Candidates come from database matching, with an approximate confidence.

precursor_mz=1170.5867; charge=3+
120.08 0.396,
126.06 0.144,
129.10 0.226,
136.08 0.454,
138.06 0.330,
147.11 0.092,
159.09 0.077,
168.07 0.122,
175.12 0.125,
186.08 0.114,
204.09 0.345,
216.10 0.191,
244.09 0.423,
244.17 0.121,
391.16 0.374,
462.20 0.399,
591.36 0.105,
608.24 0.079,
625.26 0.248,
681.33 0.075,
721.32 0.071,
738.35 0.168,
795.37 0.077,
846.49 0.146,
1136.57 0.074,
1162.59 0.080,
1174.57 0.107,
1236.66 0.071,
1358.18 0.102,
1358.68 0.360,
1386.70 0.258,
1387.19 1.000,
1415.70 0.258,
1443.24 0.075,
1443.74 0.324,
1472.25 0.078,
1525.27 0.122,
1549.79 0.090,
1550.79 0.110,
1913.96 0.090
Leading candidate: [Carbamidomethyl]-GEFAYIGPDGVTYAVTYVANEGGFQPSAPHIPK 35%
Neutral mass: 3508.738 Da
Fragment assignments:
120.08,F immonium
129.10,y1-18
136.08,Y immonium
147.11,y1
216.10,a2
244.09,b2
244.17,y2
391.16,b3
462.20,b4
591.36,y5
625.26,b5
738.35,b6
795.37,b7
846.49,y8
1358.18,y26^2+
1386.70,y27^2+
1443.24,y28^2+
1549.79,y15
1550.79,y15 M+1

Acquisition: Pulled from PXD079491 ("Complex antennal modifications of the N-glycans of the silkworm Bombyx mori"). Organism of origin: Bombyx mori. Experimental condition: extract: HILIC glycopeptide enrichment, trypsin in-solution digest. Protease used: trypsin. Measured on Q Exactive HF (HCD).